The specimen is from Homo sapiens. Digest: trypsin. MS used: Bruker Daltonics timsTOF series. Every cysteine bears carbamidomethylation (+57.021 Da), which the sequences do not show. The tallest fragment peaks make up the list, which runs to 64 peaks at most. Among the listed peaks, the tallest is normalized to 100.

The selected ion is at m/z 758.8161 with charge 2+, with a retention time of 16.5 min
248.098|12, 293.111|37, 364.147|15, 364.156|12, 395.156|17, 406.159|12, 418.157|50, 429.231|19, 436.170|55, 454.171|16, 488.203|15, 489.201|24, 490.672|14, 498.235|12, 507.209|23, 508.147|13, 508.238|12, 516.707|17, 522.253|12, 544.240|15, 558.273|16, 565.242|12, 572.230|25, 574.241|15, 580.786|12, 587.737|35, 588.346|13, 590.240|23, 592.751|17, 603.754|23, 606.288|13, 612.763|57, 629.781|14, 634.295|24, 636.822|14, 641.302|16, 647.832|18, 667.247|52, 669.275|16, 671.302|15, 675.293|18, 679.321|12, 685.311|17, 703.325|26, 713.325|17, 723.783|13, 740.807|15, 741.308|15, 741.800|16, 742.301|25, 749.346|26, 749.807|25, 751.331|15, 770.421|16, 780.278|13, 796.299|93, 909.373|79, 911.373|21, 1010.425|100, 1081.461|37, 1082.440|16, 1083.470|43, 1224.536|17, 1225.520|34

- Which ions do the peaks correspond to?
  {"y5": 667.247, "y6": 796.299, "y7": 909.373, "y8": 1010.425, "y9": 1081.461, "y10": 1224.536, "y10^2+": 612.763, "b2": 293.111, "b3": 436.170, "b4": 507.209, "y10-H2O^2+": 603.754, "b3-H2O": 418.157, "b4-H2O": 489.201, "b5-H2O": 590.240, "b6-H2O": 703.325, "parent-H2O^2+": 749.807, "internal E(+14.02)ATL": 429.231}

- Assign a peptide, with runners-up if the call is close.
  EYE(+14.02)ATLEECCAK 90%

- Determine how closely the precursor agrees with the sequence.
  Compared with the calculated m/z (758.8183), the error amounts to -3.0 ppm.

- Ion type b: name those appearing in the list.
  b2, b3 and b4.

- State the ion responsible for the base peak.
  Peak at m/z 1010.425, assigned y8: the last 8 residues (TLEECCAK), charge 1+.